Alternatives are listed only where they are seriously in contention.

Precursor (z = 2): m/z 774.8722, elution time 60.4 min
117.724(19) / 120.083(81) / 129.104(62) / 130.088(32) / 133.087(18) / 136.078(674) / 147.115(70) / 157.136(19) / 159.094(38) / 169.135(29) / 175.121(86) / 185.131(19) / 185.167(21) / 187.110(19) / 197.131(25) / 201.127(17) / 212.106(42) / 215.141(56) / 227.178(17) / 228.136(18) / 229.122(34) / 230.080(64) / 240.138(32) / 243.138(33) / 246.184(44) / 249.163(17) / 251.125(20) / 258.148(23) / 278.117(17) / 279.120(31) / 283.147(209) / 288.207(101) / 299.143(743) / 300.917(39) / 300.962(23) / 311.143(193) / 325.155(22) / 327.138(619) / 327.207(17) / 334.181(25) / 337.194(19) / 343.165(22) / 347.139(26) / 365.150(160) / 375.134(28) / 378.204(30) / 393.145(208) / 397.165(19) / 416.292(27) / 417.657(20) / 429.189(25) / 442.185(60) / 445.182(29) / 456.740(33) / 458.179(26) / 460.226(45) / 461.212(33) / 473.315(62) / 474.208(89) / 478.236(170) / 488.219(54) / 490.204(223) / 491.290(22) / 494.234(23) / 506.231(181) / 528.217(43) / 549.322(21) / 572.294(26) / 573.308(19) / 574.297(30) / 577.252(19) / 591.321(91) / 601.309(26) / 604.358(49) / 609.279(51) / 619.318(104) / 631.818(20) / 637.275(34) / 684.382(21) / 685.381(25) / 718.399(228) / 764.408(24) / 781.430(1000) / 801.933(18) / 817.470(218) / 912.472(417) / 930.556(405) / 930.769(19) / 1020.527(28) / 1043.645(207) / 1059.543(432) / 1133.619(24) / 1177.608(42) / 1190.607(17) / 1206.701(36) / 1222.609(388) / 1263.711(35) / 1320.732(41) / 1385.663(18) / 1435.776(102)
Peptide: YYYFMPN(-17.03)GIELR
Est. probability: 70%
Also possible: nothing close
Precursor neutral mass: 1547.730 Da
Peak labels: F immonium 120.083; Y immonium 136.078; y1 175.121; int(IE-CO) 215.141; int(IE) 243.138; int(FM-CO) 251.125; int(FM) 279.120; int(YF-CO) 283.147; y2 288.207; a2 299.143; int(YF) 311.143; b2 327.138; y6-NH3 2+ 334.181; int(YFM) 442.185; y8 2+ 456.740; int(YYF) 474.208; b3 490.204; int(PN(-17.03)GIE) 494.234; a4 609.279; b4 637.275; y6 684.382; y7-NH3 764.408; y7 781.430; y8 912.472; y9 1059.543; y10 1222.609; y11 1385.663

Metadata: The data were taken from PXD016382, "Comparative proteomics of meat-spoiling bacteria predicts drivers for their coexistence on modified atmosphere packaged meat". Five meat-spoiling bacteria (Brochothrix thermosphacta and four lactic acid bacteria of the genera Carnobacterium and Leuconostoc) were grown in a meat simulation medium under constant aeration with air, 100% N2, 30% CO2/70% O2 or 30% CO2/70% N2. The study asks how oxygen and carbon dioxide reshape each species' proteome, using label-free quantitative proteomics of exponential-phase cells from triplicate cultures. The sample: material: bacterial cells; medium: meat simulation medium; time: exponential growth phase. Protease for the digest: trypsin. Acquisition details: instrument Q Exactive HF-X, fragmentation HCD.